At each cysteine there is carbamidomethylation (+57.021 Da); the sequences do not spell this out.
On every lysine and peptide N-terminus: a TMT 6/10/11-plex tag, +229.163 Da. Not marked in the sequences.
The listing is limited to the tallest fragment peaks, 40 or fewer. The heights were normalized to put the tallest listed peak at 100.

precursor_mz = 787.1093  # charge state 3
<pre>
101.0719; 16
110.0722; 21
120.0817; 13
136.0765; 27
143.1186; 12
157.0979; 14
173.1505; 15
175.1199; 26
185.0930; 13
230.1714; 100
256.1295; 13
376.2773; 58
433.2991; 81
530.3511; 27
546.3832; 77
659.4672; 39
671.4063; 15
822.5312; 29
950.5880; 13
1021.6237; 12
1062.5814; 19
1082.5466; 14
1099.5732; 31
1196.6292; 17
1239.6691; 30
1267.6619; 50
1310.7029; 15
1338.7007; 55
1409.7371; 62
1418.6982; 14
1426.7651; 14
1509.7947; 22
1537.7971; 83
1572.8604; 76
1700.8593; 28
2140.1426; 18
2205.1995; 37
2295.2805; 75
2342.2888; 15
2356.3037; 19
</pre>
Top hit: IGRDDQQGPAAAQYIIGK 0.99
Modifications: only the fixed ones
Precursor error: -0.0 ppm
Backbone bonds with an ion: 11 of 17
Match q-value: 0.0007
Source protein: ABC-type transporter, periplasmic component: HAAT family (livK1, Q0K8G3)
Organism: Cupriavidus necator
Neutral mass: 2358.306 Da
Order not fixed by the main ion series: I1-D4, D5-G8
Ion assignments: 101.0719: immonium Q | 136.0765: immonium Y | 230.1714: whole tag | 376.2773: y1 | 433.2991: y2 | 546.3832: y3 | 659.4672: y4 | 671.4063: b4 | 822.5312: y5 | 950.5880: y6 | 1021.6237: y7 | 1082.5466: b8-NH3 | 1099.5732: b8 | 1196.6292: b9 | 1239.6691: a10 | 1267.6619: b10 | 1310.7029: a11 | 1338.7007: b11 | 1409.7371: b12 | 1509.7947: a13 | 1537.7971: b13 | 1700.8593: b14

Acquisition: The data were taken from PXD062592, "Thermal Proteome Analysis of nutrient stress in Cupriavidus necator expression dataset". The origin of the sample is Cupriavidus necator H16. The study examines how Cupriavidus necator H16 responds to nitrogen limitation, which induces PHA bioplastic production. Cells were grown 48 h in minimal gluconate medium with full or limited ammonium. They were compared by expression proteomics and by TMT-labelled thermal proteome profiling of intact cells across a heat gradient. The protein sample was treated with trypsin for digestion. MS used: Q Exactive. Peaks come from MaxQuant's processed lists, in which most multiply charged fragments are given as 1+.